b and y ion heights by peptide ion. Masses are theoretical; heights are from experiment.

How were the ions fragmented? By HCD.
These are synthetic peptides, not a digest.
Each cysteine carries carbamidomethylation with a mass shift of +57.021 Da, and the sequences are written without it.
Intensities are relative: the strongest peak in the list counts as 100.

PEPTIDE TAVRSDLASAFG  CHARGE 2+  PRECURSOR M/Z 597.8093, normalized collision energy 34
173.092	11	b2
223.108	86	y2
272.160	1	b3
294.145	3	y3
315.664	3	b6^2+
372.206	6	b7^2+
381.177	1	y4
407.725	5	b8^2+
428.262	3	b4
451.241	6	b9^2+
486.759	2	b10^2+
515.294	1	b5
630.321	26	b6
743.405	22	b7
814.442	27	b8
901.474	35	b9
923.458	2	y9
972.511	100	b10
1022.527	2	y10

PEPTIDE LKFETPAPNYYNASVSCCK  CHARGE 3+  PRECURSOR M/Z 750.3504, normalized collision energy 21
147.113	7	y1
307.143	9	y2
327.141	5	y5^2+
394.221	9	b7^2+
442.747	5	b8^2+
463.197	6	y8^2+
467.174	15	y3
499.769	17	b9^2+
544.729	16	y9^2+
554.206	73	y4
581.301	51	b10^2+
619.345	7	b5
626.260	8	y10^2+
653.275	35	y5
662.832	21	b11^2+
719.854	26	b12^2+
731.808	9	y12^2+
740.307	100	y6
755.372	60	b13^2+
787.435	6	b7
798.888	10	b14^2+
811.344	63	y7
925.387	98	y8
998.531	28	b9
1088.450	31	y9
1161.594	21	b10
1251.513	7	y10
1324.657	7	b11

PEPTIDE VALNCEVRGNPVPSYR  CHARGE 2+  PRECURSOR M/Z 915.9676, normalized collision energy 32
171.113	16	b2
175.119	77	y1
284.197	7	b3
338.182	12	y2
398.240	7	b4
425.214	6	y3
522.267	100	y4
523.281	22	y9^2+
557.277	21	b10^2+
572.815	58	y10^2+
605.803	6	b11^2+
621.336	4	y5
637.336	6	y11^2+
687.313	8	b6
717.351	10	y12^2+
718.388	49	y6
774.373	7	y13^2+
786.381	4	b7
830.915	10	y14^2+
832.431	12	y7
866.433	7	y15^2+
889.453	48	y8
942.483	20	b8
999.504	6	b9
1113.547	35	b10
1144.622	4	y10
1210.600	9	b11
1309.668	75	b12
1493.753	7	b14
1656.816	20	b15

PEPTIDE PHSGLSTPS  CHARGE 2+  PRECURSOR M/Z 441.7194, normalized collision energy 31
203.103	100	y2
235.119	21	b2
304.150	3	y3
322.151	3	b3
379.172	4	b4
492.257	16	b5
561.288	6	y6
579.289	4	b6
680.336	11	b7

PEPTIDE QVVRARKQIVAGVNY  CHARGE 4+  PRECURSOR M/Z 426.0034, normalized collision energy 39
182.081	76	y1
228.134	9	b2
242.156	2	b4^2+
296.124	4	y2
327.203	2	b3
355.725	2	b6^2+
419.772	6	b7^2+
436.274	2	b12^3+
469.297	2	b13^3+
483.304	5	b4
483.801	13	b8^2+
540.343	21	b9^2+
554.341	3	b5
589.878	16	b10^2+
625.396	9	b11^2+
653.907	100	b12^2+
703.441	6	b13^2+
710.442	3	b6

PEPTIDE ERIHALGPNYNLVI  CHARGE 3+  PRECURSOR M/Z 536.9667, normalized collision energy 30
132.102	27	y1
231.170	8	y2
286.151	1	b2
304.169	1	b5^2+
389.222	3	b7^2+
399.235	1	b3
494.770	30	b9^2+
536.294	5	b4
576.301	31	b10^2+
607.331	5	b5
633.323	100	b11^2+
689.865	40	b12^2+
720.415	11	b6
777.437	4	b7
874.489	4	b8
988.532	3	b9
1265.639	2	b11

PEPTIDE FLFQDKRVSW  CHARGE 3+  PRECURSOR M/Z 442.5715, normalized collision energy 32
205.097	15	y1
261.160	15	b2
292.129	14	y2
338.200	3	y5^2+
395.714	4	y6^2+
408.228	1	b3
459.743	14	y7^2+
533.277	100	y8^2+
547.299	13	y4
589.819	37	y9^2+
675.394	49	y5
790.421	64	y6
918.479	35	y7
1065.548	5	y8

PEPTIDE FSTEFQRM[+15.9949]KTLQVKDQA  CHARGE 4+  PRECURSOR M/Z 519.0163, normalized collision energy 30
218.114	4	y2
235.108	14	b2
333.140	2	y3
451.751	2	y8^2+
461.235	8	y4
536.956	6	y13^3+
560.304	10	y5
579.970	13	y14^3+
580.975	3	b14^3+
589.316	3	y10^2+
613.652	66	y15^3+
619.317	11	b15^3+
642.663	100	y16^3+
667.366	4	y11^2+
688.362	7	y6
731.396	3	y12^2+
801.446	5	y7
804.930	7	y13^2+
869.451	3	y14^2+
902.494	5	y8

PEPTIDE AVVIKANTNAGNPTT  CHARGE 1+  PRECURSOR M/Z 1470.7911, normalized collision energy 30
171.113	16	b2
270.181	73	b3
383.265	27	b4
582.397	44	b6
696.440	20	b7
797.488	18	b8
1088.533	18	y11
1153.632	100	b12
1201.617	16	y12

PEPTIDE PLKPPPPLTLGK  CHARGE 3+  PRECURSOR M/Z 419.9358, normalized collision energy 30
147.113	22	y1
204.134	23	y2
211.144	19	b2
218.650	16	b4^2+
267.176	64	b5^2+
315.702	50	b6^2+
317.218	19	y3
339.239	9	b3
363.231	10	y7^2+
364.229	14	b7^2+
411.758	12	y8^2+
418.266	32	y4
420.771	10	b8^2+
436.292	27	b4
460.284	33	y9^2+
471.295	8	b9^2+
524.332	5	y10^2+
531.350	18	y5
533.345	27	b5
628.403	100	y6
630.397	11	b6
725.456	44	y7
727.450	5	b7
822.508	11	y8
919.561	9	y9

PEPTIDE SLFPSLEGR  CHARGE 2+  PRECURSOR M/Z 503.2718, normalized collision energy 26
201.123	32	b2
232.140	2	y2
329.680	39	y6^2+
348.192	8	b3
361.183	2	y3
403.214	40	y7^2+
445.245	1	b4
474.267	2	y4
561.299	11	y5
658.352	100	y6
805.420	24	y7

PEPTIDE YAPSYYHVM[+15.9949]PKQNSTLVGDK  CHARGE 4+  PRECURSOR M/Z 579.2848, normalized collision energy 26
147.113	6	y1
235.108	21	b2
319.161	2	y3
418.230	2	y4
478.254	1	y13^3+
593.825	3	y11^2+
632.361	5	y6
632.649	2	y16^3+
632.970	5	b16^3+
661.660	12	y17^3+
667.343	5	y12^2+
694.010	100	y18^3+
716.877	5	y13^2+
717.690	6	y19^3+
785.406	5	y14^2+
833.436	2	y8
866.938	4	y15^2+
948.470	3	y16^2+
991.986	4	y17^2+